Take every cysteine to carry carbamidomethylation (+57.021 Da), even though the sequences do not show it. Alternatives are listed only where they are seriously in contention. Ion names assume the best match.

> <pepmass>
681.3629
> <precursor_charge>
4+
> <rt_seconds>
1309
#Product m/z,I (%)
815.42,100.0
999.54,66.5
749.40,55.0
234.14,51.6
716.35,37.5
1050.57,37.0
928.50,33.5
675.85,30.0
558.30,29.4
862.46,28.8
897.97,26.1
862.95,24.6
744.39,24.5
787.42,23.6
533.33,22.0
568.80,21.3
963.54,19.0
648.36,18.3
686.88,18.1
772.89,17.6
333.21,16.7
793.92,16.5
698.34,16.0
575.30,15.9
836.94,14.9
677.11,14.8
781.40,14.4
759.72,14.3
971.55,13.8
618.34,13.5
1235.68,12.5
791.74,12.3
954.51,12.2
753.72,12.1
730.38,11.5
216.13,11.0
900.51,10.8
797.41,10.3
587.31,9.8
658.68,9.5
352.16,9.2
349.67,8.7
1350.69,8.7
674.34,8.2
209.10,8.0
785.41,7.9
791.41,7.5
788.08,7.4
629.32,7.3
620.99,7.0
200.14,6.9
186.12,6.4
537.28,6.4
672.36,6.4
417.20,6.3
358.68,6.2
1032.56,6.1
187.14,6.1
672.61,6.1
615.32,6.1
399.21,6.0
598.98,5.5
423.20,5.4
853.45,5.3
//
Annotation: {"internal GK": 186.12, "a2": 200.14, "internal AH": 209.10, "y2-H2O": 216.13, "y2": 234.14, "y3": 333.21, "b6-H2O^2+": 349.67, "internal HVD": 352.16, "b6^2+": 358.68, "b7-H2O^2+": 399.21, "internal LTDS": 417.20, "internal AHVD": 423.20, "y5": 533.33, "b15^3+": 558.30, "b10^2+": 568.80, "y16^3+": 575.30, "b16^3+": 587.31, "y17^3+": 598.98, "b11^2+": 618.34, "b17^3+": 620.99, "b5": 629.32, "y6": 648.36, "b18^3+": 658.68, "b12^2+": 675.85, "prec-NH3^4+": 677.11, "y13^2+": 686.88, "b6-H2O": 698.34, "b6": 716.35, "b13^2+": 744.39, "y7": 749.40, "b21^3+": 759.72, "b14^2+": 772.89, "y15-NH3^2+": 785.41, "a7": 787.42, "y15^2+": 793.92, "b22^3+": 797.41, "b7": 815.42, "b15^2+": 836.94, "y16-H2O^2+": 853.45, "y17^2+": 897.97, "a8": 900.51, "b8": 928.50, "y18^2+": 954.51, "y9": 963.54, "a9": 971.55, "b9": 999.54, "y10-H2O": 1032.56, "y10": 1050.57, "b11": 1235.68, "b12": 1350.69}
Likeliest peptide: NIRNMSVIAHVDHGKSTLTDSLVSK
Chance of being right: 0.99
PTMs: none | Chemical formula: C115H196N36O38S | Precursor error: -0.3 ppm | Intensity explained: 86% | Backbone bonds with an ion: 19 of 24 | Protein: Eukaryotic translation elongation factor 2 (eEF2, P13060) | Precursor neutral mass: 2721.422 Da | Order taken from the database: N1-M5, S24-K25

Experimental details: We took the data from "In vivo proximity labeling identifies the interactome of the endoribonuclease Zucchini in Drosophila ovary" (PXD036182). Biological source: Drosophila melanogaster. Ovaries lysed in SDS, acetone precipitated, urea denatured, reduced, alkylated, trypsin digested; biotinylated peptides enriched on streptavidin beads and eluted with acetonitrile/TFA; label-free LC-MS/MS on Orbitrap Eclipse. Sample details: material: ovary; genotype: transgenic Zucchini-TurboID; treatment: bait: Zucchini-TurboID; extract: streptavidin-enriched biotinylated peptides. The digesting enzyme was trypsin. Data were collected with HCD fragmentation on Orbitrap Eclipse.